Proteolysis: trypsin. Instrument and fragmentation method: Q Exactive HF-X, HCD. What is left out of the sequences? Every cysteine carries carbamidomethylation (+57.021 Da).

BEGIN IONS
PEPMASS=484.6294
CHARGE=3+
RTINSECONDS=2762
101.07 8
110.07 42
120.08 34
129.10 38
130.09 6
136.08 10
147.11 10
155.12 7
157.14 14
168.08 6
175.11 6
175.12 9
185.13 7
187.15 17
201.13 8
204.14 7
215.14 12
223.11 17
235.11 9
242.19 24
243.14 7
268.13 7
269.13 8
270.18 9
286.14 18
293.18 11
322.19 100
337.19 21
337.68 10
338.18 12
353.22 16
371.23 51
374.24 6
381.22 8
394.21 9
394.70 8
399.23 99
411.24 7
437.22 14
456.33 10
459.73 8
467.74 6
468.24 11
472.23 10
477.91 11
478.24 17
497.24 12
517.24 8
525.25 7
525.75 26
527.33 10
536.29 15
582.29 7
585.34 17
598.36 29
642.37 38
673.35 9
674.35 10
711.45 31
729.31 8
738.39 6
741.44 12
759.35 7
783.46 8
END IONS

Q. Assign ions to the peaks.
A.
  147.11 y_1
  204.14 y_2
  374.24 y_4
  585.34 y_6
  293.18 y_6²⁺
  642.37 y_7
  741.44 y_8
  242.19 b_2
  527.33 b_5
  598.36 b_6
  711.45 b_7
  129.10 y_1-H2O
  130.09 y_1-NH3

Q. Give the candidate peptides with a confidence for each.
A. KLDAVALVGPNGIGK - very strong

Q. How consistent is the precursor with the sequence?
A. theoretical_mz=484.6242; error=+10.7 ppm.

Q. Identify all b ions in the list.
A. b2, b5, b6 and b7.